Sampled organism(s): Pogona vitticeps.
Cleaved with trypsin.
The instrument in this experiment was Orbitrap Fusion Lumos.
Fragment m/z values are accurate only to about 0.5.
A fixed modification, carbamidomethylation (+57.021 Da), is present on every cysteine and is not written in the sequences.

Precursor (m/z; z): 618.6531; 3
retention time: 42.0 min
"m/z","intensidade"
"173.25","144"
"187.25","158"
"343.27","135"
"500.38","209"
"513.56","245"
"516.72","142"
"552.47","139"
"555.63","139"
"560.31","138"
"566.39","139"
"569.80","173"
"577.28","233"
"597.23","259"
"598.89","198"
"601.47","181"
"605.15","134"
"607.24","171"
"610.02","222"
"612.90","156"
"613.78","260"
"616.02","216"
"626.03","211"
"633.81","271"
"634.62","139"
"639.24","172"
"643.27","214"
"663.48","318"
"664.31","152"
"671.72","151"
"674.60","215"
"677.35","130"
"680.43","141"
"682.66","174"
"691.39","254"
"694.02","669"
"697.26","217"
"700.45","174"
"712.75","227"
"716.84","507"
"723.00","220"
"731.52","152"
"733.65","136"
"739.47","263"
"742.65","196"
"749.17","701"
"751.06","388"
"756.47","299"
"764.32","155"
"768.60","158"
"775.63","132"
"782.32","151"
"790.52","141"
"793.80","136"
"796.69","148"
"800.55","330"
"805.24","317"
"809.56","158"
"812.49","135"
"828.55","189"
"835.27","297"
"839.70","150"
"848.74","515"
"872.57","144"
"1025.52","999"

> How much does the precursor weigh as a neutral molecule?
Subtract 1.00728 from the m/z and multiply the result by 3: 1852.937 Da.

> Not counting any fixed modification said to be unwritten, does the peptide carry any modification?
No modifications to list.

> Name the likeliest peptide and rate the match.
SASLNDLKPQNSVNGGPR, confident

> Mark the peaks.
- y5, 500.38
- y8, 800.55
- y10, 1025.52
- y10++, 513.56
- y11++, 577.28
- y12++, 633.81
- y13++, 691.39
- y15++, 805.24
- y16++, 848.74
- b8-NH3, 812.49
- prec-H2O+++, 612.90

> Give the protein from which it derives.
Proline-rich transmembrane protein 2 isoform X1 (PRRT2, A0A6J0U1L7), residues 179 to 196.

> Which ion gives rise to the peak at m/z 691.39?
Peak m/z 691.39 -> y13++: the last 13 residues (DLKPQNSVNGGPR), charge 2+.

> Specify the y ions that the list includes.
y5, y8, y10, y11, y12, y13, y15 and y16.

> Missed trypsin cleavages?
No.